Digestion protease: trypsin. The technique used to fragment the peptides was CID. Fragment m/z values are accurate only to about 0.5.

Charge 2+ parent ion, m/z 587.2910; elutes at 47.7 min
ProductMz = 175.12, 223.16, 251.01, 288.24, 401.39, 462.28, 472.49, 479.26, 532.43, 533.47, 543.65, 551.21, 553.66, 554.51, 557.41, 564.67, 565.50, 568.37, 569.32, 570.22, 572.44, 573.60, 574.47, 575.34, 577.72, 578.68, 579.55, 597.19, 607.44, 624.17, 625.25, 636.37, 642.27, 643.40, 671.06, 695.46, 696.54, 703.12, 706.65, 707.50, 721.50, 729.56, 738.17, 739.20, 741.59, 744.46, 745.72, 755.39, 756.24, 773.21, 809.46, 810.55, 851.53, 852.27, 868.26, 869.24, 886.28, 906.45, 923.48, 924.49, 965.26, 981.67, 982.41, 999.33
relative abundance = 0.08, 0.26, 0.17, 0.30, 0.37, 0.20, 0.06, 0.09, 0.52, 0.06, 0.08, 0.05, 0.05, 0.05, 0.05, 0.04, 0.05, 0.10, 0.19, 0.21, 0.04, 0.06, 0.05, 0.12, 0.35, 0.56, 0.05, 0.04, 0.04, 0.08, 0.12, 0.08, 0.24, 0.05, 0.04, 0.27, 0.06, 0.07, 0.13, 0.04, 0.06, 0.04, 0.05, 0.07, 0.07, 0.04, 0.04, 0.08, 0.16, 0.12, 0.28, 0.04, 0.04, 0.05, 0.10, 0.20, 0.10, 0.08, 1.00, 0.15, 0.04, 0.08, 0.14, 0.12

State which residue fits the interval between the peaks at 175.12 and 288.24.
With a residue mass of 113.08, leucine or isoleucine (L/I) matches the gap of 113.12.

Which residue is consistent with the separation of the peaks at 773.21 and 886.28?
The difference is 113.07, which corresponds to leucine or isoleucine (L/I), residue mass 113.08.

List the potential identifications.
{"SYNNYMIIR": 0.99}

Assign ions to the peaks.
{"y1": 175.12, "y2": 288.24, "y3": 401.39, "y4": 532.43, "y5": 695.46, "y6": 809.46, "y7": 923.48, "b2": 251.01, "b4": 479.26, "b5": 642.27, "b6": 773.21, "b7": 886.28, "b8": 999.33, "y7-NH3": 906.45, "b5-H2O": 624.17, "b5-NH3": 625.25, "b6-H2O": 755.39, "b6-NH3": 756.24, "b7-H2O": 868.26, "b7-NH3": 869.24, "b8-NH3": 982.41, "a2": 223.16, "y7 2+ or b4-NH3": 462.28, "precursor-H2O 2+": 578.68, "y4 isotope": 533.47, "b5 isotope": 643.40, "y5 isotope": 696.54, "y6 isotope": 810.55, "y7 isotope": 924.49}

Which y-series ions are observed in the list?
y1, y2, y3, y4, y5, y6 and y7.

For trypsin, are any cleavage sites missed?
Zero.

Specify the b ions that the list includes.
b2, b4, b5, b6, b7 and b8.

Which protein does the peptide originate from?
Fibropellin-1 (A0A8W8JHD7), residues 294 to 302; number of other genes with the same peptide: 3.